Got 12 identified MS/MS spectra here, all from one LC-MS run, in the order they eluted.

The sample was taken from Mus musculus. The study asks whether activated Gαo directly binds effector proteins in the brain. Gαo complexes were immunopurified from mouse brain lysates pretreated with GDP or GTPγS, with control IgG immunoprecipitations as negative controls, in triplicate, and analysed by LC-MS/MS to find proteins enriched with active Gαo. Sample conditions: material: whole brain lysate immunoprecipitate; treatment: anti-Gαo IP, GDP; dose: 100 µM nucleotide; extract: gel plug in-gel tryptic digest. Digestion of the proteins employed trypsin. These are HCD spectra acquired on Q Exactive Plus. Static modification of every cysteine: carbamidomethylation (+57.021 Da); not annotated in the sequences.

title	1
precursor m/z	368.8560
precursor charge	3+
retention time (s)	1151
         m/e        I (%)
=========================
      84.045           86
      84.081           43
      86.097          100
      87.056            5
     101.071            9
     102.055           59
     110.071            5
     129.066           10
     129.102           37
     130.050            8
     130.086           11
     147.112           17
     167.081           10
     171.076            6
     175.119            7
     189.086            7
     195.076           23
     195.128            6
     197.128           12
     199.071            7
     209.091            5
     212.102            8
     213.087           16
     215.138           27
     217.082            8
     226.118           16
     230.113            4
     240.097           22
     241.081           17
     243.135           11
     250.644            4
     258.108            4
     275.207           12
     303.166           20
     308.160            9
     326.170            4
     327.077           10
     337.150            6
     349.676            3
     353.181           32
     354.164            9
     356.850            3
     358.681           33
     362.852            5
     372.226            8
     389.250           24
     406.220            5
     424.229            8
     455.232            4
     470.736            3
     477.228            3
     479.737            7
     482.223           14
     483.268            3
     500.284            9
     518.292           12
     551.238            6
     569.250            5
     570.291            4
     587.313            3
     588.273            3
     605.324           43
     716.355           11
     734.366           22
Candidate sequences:
1. QELESENKK (99%)
Peak labels:
84.045: Imm-E-H2O
84.081: Imm-K-NH3
86.097: Imm-L/I
87.056: Imm-N
101.071: a1
102.055: Imm-E
129.102: y1-H2O
130.086: y1-NH3
147.112: y1
189.086: int ES-CO
195.128: y3++
199.071: int ES-H2O
215.138: int EL-CO
217.082: int ES
230.113: a2
240.097: b2-H2O
241.081: b2-NH3
243.135: int EL
250.644: y4-H2O++
258.108: b2
275.207: y2
303.166: y5++
326.170: y8+++
353.181: b3-H2O
354.164: b3-NH3
358.681: y6-H2O++
362.852: p-H2O+++
372.226: y3-NH3
389.250: y3
424.229: y7++
482.223: b4-H2O
500.284: y4-H2O
518.292: y4
569.250: b5-H2O
587.313: y5-H2O
605.324: y5
716.355: y6-H2O
734.366: y6

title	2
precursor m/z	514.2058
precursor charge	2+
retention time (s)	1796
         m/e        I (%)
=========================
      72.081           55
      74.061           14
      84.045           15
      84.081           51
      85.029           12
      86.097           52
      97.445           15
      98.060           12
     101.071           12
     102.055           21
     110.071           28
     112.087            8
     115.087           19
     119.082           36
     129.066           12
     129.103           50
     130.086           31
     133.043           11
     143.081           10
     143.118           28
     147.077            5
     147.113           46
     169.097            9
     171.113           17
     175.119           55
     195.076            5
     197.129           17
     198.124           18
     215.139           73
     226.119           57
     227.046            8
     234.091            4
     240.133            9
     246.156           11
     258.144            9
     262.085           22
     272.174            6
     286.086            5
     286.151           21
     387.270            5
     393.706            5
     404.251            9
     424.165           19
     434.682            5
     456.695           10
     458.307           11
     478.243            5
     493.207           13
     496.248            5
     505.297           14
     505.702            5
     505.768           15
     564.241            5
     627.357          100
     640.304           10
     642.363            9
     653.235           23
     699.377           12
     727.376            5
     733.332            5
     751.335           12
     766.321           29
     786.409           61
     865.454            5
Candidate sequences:
1. TCICCGEK (98%)
Peak labels:
74.061: a1
84.045: Imm-E-H2O
84.081: Imm-K-NH3
86.097: Imm-L/I
102.055: Imm-E
129.103: y1-H2O
130.086: y1-NH3
133.043: Imm-C(cam)
147.113: y1
234.091: a2
258.144: y2-H2O
262.085: b2
493.207: y4
653.235: y5
766.321: y6

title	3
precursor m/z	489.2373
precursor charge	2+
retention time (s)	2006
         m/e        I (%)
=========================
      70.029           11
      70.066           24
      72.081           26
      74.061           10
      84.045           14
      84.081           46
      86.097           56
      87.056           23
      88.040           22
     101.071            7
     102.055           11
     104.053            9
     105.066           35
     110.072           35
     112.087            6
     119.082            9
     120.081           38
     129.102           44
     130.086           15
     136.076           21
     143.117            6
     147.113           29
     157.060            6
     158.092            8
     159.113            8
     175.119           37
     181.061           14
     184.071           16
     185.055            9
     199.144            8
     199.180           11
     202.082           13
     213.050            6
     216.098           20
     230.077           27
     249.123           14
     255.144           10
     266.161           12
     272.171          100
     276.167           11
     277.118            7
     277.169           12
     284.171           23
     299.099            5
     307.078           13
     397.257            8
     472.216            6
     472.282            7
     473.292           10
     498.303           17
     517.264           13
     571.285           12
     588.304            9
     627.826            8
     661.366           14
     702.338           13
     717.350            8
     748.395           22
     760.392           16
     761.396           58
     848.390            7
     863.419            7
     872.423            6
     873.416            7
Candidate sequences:
1. NDSYTLHK (99%)
Peak labels:
74.061: Imm-T
84.081: Imm-K-NH3
86.097: Imm-L/I
87.056: a1
88.040: Imm-D
110.072: Imm-H
129.102: y1-H2O
130.086: y1-NH3
136.076: Imm-Y
147.113: y1
202.082: a2
213.050: b2-NH3
230.077: b2
266.161: y2-H2O
284.171: y2
299.099: b3-H2O
397.257: y3
498.303: y4
661.366: y5
748.395: y6
863.419: y7

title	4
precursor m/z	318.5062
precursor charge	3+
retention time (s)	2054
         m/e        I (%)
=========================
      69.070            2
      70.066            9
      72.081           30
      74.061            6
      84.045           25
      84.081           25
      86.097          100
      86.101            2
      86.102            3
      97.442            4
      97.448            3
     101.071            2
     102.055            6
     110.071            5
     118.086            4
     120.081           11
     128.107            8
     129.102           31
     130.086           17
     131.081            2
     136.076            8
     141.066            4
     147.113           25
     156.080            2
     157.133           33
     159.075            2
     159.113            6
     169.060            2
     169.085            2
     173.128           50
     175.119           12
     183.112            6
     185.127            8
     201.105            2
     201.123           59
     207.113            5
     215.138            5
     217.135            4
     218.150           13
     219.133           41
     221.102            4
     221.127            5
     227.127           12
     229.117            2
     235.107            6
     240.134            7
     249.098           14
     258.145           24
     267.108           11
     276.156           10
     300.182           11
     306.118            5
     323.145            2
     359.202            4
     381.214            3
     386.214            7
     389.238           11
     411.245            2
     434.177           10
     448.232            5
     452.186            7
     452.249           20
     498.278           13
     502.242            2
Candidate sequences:
1. EHGQLLEK (99%)
Peak labels:
74.061: y1++
84.045: Imm-E-H2O
84.081: Imm-K-NH3
86.097: Imm-L/I
101.071: Imm-Q
102.055: a1
110.071: Imm-H
129.102: y1-H2O
130.086: y1-NH3
147.113: y1
249.098: b2-H2O
258.145: y2-H2O
267.108: b2
276.156: y2
306.118: b3-H2O
323.145: int HGQ
389.238: y3
434.177: b4-H2O
452.186: b4

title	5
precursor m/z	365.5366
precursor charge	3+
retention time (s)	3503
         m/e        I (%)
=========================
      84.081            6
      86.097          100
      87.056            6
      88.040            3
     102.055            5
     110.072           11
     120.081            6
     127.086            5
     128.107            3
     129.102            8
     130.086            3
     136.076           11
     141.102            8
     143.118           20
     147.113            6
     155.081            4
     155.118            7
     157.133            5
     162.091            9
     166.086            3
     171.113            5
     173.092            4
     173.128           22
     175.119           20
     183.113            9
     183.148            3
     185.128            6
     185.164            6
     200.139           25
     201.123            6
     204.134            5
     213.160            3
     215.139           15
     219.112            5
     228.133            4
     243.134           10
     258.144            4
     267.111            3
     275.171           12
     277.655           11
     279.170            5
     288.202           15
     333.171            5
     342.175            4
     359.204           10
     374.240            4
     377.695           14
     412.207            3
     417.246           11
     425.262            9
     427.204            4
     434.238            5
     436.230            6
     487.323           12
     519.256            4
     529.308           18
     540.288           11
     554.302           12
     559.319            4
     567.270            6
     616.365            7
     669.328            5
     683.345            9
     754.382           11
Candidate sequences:
1. NIIAEHEIR (99%)
Peak labels:
86.097: Imm-L/I
87.056: a1
102.055: Imm-E
110.072: Imm-H
157.133: int IA-CO
175.119: y1
185.128: int IA
200.139: a2
215.139: int EI-CO
228.133: b2
243.134: int EI
277.655: y4++
288.202: y2
333.171: y5-H2O++
342.175: y5++
377.695: y6++
417.246: y3
434.238: y7++
554.302: y4
683.345: y5
754.382: y6

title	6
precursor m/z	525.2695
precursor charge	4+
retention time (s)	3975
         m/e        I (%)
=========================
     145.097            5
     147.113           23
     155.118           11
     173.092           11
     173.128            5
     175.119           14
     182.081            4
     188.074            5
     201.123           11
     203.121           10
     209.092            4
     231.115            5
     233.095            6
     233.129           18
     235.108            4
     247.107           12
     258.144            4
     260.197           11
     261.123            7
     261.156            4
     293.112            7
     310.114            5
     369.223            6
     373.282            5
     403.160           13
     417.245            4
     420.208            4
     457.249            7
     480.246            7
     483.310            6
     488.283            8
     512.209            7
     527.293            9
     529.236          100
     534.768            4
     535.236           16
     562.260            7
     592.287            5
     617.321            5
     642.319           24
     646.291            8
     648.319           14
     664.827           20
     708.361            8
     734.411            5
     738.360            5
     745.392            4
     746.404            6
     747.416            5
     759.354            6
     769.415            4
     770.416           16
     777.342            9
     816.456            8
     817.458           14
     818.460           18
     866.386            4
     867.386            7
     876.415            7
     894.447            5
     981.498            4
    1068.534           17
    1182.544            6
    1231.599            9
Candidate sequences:
1. RAEGDIKPYSSSDREFLK (90%)
Peak labels:
147.113: y1
260.197: y2
512.209: b5-NH3
529.236: b5
534.768: y9++
642.319: b6
664.827: y11++
770.416: b7
981.498: y8
1068.534: y9
1231.599: y10

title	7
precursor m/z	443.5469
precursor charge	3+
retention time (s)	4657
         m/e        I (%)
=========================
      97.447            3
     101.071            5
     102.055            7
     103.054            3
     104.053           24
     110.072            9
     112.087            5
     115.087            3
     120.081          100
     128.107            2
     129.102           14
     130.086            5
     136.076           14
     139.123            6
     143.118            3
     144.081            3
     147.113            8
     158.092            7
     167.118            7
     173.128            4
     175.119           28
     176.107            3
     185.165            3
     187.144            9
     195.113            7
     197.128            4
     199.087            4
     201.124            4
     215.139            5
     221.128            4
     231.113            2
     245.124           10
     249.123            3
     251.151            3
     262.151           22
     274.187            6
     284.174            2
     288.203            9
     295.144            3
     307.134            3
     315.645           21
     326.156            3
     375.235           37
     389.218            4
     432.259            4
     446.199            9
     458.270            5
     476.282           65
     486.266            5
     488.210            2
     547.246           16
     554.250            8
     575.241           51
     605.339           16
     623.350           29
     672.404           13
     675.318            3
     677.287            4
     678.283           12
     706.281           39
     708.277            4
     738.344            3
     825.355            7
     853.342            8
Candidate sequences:
1. SSRDEMFTLSR (99%)
Peak labels:
102.055: Imm-E
104.053: Imm-M
112.087: Imm-R-NH3
120.081: Imm-F
158.092: y1-NH3
173.128: int LS-CO
175.119: y1
187.144: int TL-CO
197.128: int TL-H2O
201.124: int LS
215.139: int TL
221.128: int FT-CO
231.113: int FT-H2O
245.124: y2-NH3
249.123: int FT
262.151: y2
375.235: y3
446.199: b4
458.270: y4-H2O
476.282: y4
488.210: int SRDE
547.246: a5
575.241: b5
605.339: y5-H2O
623.350: y5
678.283: a6
706.281: b6
825.355: a7
853.342: b7

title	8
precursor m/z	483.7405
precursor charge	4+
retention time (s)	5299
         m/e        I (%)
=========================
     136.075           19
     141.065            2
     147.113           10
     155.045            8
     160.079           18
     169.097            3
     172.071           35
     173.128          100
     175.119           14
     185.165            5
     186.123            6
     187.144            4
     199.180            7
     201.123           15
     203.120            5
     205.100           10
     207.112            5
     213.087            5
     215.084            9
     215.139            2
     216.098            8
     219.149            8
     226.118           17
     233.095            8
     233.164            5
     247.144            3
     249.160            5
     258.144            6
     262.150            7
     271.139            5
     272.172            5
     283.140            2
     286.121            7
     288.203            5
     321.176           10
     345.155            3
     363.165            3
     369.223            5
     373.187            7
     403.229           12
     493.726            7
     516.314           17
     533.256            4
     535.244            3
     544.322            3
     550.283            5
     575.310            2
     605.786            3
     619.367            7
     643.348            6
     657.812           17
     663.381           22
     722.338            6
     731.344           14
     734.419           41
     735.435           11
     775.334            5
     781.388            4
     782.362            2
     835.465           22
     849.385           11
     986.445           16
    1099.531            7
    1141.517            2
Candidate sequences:
1. SLGNVFSQIHCRPDSSK (99%)
Peak labels:
147.113: y1
173.128: a2
201.123: b2
258.144: b3
271.139: int GNV
321.176: y3
345.155: int FSQ-H2O
363.165: int FSQ
493.726: y8++
533.256: y5
605.786: y10-NH3++
657.812: y11++
722.338: y12-H2O++
731.344: y12++
849.385: y7
986.445: y8
1099.531: y9

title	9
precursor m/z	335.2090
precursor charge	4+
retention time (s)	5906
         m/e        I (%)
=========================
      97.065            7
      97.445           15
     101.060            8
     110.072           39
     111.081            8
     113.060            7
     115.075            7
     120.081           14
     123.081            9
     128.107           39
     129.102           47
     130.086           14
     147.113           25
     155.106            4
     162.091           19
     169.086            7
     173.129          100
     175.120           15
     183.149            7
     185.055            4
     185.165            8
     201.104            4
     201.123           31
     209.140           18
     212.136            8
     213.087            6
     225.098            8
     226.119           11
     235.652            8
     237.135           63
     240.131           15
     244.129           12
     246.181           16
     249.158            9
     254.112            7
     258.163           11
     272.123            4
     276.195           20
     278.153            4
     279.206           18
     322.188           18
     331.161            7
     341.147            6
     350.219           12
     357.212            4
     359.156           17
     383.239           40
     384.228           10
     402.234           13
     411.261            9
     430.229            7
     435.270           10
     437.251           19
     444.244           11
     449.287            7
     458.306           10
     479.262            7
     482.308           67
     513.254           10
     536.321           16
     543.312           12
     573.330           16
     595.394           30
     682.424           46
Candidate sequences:
1. LKDSVLSLVHVK (99%)
Peak labels:
110.072: Imm-H
129.102: y1-H2O
130.086: y1-NH3
147.113: y1
246.181: y2
331.161: int KDS
350.219: int LVH
357.212: b3
383.239: y3
430.229: int KDSV
437.251: int SLVH
444.244: b4
449.287: int LVHV
482.308: y4
543.312: b5
595.394: y5
682.424: y6

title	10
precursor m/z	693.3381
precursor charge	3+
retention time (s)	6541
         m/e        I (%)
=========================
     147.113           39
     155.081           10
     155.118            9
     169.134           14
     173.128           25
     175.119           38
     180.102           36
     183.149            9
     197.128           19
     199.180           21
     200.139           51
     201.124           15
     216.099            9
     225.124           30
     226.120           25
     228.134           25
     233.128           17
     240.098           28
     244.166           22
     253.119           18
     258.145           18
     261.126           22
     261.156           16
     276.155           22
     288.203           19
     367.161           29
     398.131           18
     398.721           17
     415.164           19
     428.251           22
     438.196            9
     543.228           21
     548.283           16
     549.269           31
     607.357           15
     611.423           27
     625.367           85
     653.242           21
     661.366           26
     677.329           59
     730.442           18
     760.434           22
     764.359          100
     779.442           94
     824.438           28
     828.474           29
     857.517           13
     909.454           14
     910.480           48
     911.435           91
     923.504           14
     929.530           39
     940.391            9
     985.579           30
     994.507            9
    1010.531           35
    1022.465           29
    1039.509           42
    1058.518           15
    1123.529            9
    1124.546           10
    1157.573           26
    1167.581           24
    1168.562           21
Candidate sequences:
1. KPQASLPGMEQFSGACLEK (99%)
Peak labels:
147.113: y1
216.099: int SGA
258.145: y2-H2O
276.155: y2
415.164: int PGME
549.269: y4
607.357: b6-H2O
625.367: b6
677.329: y6
764.359: y7
779.442: b8
910.480: b9
911.435: y8
1022.465: y9-NH3
1039.509: p++
1167.581: b11

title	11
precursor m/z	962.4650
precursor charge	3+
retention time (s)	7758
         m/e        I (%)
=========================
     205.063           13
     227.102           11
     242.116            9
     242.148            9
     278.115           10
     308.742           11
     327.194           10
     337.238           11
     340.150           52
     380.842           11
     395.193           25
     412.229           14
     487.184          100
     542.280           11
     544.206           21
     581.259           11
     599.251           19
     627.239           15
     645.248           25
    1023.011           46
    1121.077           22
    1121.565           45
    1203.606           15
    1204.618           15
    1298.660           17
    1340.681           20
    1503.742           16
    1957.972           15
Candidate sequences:
1. (-17.03)-QDIM(+15.99)GTPVPETTLYHTFQQSSLQHK (90%)
Peak labels:
205.063: int M(+15.99)G
227.102: int PE
242.148: int LQ
340.150: b3
412.229: y3
487.184: b4
542.280: int PETTL
544.206: b5
581.259: b6-CH4SO
627.239: b6-H2O
645.248: b6
1023.011: y17++
1121.077: y19++
1203.606: y10
1204.618: y10 isotope
1340.681: y11
1503.742: y12

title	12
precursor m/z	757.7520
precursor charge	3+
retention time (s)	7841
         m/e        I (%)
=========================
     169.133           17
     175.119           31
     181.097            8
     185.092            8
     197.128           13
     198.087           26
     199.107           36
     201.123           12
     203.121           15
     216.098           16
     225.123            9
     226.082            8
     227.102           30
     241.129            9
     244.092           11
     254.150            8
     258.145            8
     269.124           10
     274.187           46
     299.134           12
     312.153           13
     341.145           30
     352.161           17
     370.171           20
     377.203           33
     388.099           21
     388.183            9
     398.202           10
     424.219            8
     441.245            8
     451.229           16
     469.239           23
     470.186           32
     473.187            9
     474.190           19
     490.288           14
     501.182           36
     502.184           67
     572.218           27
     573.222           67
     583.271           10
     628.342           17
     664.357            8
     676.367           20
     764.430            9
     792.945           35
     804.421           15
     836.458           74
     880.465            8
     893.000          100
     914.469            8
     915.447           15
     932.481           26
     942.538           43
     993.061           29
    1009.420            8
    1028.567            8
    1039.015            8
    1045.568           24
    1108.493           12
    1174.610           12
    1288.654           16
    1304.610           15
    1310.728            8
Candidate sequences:
1. AGSATVLSGSIAGLEGGSQLALRR (90%)
Peak labels:
175.119: y1
198.087: b3-H2O
216.098: b3
226.082: int EGG-H2O
244.092: int EGG
258.145: int LSG
269.124: b4-H2O
370.171: b5-H2O
388.183: b5
469.239: b6-H2O
764.430: y15++
792.945: y16++
836.458: y17++
893.000: y18++
942.538: y19++
993.061: y20++
1310.728: y13-NH3